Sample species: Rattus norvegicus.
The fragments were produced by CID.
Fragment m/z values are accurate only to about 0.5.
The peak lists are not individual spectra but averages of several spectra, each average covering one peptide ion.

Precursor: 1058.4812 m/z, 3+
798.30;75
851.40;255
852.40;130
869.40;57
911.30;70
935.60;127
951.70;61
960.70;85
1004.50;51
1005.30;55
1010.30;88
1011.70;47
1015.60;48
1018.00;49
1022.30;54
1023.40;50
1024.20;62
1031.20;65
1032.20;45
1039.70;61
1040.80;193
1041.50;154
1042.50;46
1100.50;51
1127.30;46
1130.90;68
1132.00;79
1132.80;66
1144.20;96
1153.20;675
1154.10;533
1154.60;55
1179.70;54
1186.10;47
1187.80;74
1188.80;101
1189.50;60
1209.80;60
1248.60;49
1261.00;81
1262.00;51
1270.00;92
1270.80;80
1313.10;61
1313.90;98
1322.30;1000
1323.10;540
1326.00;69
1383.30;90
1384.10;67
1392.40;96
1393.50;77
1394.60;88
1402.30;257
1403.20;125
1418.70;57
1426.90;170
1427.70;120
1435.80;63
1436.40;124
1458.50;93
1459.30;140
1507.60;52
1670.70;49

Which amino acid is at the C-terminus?
Residue: serine (S).

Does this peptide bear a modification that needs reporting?
Yep: carbamidomethylation on C4.

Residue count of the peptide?
It has 27 residues.

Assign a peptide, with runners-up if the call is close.
EQIC(+57.02)PQIPVDEHDMKVDEVLYEDSPTS - 99%

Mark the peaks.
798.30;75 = y7
851.40;255 = b7-H2O
852.40;130 = ?
869.40;57 = b7
911.30;70 = y8
935.60;127 = ?
951.70;61 = ?
960.70;85 = b16^2
1004.50;51 = ?
1005.30;55 = ?
1010.30;88 = y9
1011.70;47 = ?
1015.60;48 = ?
1018.00;49 = ?
1022.30;54 = ?
1023.40;50 = ?
1024.20;62 = ?
1031.20;65 = ?
1032.20;45 = ?
1039.70;61 = ?
1040.80;193 = ?
1041.50;154 = ?
1042.50;46 = ?
1100.50;51 = ?
1127.30;46 = ?
1130.90;68 = ?
1132.00;79 = b19^2
1132.80;66 = ?
1144.20;96 = y20-H2O^2
1153.20;675 = y20^2
1154.10;533 = ?
1154.60;55 = ?
1179.70;54 = ?
1186.10;47 = ?
1187.80;74 = ?
1188.80;101 = b20^2
1189.50;60 = ?
1209.80;60 = y21^2
1248.60;49 = ?
1261.00;81 = b21-H2O^2
1262.00;51 = ?
1270.00;92 = b21^2
1270.80;80 = ?
1313.10;61 = ?
1313.90;98 = ?
1322.30;1000 = y23^2
1323.10;540 = ?
1326.00;69 = ?
1383.30;90 = b23-H2O^2
1384.10;67 = ?
1392.40;96 = b23^2
1393.50;77 = ?
1394.60;88 = ?
1402.30;257 = y24^2
1403.20;125 = ?
1418.70;57 = ?
1426.90;170 = b24-H2O^2
1427.70;120 = ?
1435.80;63 = b24^2
1436.40;124 = ?
1458.50;93 = y25^2
1459.30;140 = ?
1507.60;52 = ?
1670.70;49 = ?

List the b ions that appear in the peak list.
b7, b16, b19, b20, b21, b23 and b24.

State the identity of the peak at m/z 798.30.
The ion observed at m/z 798.30 is y7. It represents the last 7 residues (YEDSPTS), charge 1+.